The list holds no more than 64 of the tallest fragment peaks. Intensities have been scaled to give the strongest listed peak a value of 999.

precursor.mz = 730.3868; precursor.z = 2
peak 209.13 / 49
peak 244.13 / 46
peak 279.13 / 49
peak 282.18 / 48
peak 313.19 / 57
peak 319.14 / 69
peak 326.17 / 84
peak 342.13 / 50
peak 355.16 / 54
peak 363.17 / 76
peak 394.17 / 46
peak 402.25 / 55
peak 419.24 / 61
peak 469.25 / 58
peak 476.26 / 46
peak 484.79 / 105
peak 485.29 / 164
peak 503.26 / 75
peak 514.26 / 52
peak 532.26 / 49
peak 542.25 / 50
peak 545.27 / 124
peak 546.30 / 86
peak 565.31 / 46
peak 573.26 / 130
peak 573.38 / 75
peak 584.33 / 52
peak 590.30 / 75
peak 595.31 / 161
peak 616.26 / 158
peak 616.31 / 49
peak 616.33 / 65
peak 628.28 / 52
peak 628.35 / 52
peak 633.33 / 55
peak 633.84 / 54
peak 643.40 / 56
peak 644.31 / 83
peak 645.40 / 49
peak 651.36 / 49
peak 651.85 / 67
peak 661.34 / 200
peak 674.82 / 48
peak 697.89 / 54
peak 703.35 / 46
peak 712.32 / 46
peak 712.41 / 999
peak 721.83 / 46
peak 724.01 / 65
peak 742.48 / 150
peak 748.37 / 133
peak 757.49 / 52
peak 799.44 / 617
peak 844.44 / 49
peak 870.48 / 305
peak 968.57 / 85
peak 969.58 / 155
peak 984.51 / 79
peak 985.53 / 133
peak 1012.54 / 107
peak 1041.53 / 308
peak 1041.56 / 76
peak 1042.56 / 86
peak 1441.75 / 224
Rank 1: SALFGNASPGGVLNR (prob. 99%)
Modified residues: none
Molecular formula: C63H102N20O20
Theoretical neutral mass: 1458.7579 Da
Mass error: +0.8 ppm
Bonds covered: 7 of 14
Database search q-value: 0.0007
Precursor neutral mass: 1458.759 Da
Cleavage: one end was not made by the enzyme
Ion assignments:
- y_3, 402.25
- y_7, 712.41
- y_8, 799.44
- y_9, 870.48
- y_10, 984.51
- y_11, 1041.53
- y_13++, 651.36
- b_4, 419.24
- b_5, 476.26
- b_6, 590.30
- b_7, 661.34
- b_8, 748.37
- b_6-NH3, 573.26
- b_7-NH3, 644.31

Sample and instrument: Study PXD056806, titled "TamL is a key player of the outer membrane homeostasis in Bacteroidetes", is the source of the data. Sample source (organism): Flavobacterium johnsoniae. Protease: trypsin. Tandem mass spectra were obtained on timsTOF Pro.